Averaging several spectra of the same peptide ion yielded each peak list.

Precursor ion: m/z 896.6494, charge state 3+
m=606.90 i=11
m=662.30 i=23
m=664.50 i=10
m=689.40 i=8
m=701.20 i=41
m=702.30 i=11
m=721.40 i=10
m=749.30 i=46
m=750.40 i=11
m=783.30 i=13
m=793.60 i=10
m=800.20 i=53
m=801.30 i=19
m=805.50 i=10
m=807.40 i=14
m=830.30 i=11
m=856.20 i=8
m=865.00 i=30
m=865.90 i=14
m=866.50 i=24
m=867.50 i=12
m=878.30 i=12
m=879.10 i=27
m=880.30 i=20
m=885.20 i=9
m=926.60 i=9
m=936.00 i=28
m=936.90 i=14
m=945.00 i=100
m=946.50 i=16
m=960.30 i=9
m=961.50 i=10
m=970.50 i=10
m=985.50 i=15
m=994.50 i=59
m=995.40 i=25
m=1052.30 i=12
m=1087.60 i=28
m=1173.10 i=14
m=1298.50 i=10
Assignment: C[+39.9949]ISGNWVC[+57.0215]DGDNDC[+57.0215]GDMSDEDQR (99%)
Monoisotopic mass: 2686.9265 Da; Cleavages seen: 12 of 22; From protein: Low-density lipoprotein receptor-related protein 2 (Lrp2, P98158); Residues the ladder does not order: C1-S3, G4-N5, G10-D11, G15-M17, D19-R23
Fragment assignments: 606.90 is y10^2+, 662.30 is y5, 664.50 is y11^2+, 701.20 is b6, 702.30 is b6 iso1, 721.40 is y12^2+, 749.30 is y6, 750.40 is y6 iso1, 783.30 is b7-NH3, 800.20 is b7, 801.30 is b7 iso1, 807.40 is y14^2+, 865.00 is y15^2+, 945.00 is y16^2+, 960.30 is b8, 961.50 is b17-H2O^2+, 970.50 is b17^2+, 994.50 is y17^2+, 1052.30 is y9, 1087.60 is y18^2+, 1173.10 is y20^2+

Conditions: The sample analysed here came from Rattus norvegicus. Fragmented by CID. Low-resolution MS/MS; allow 0.5 m/z on fragment masses.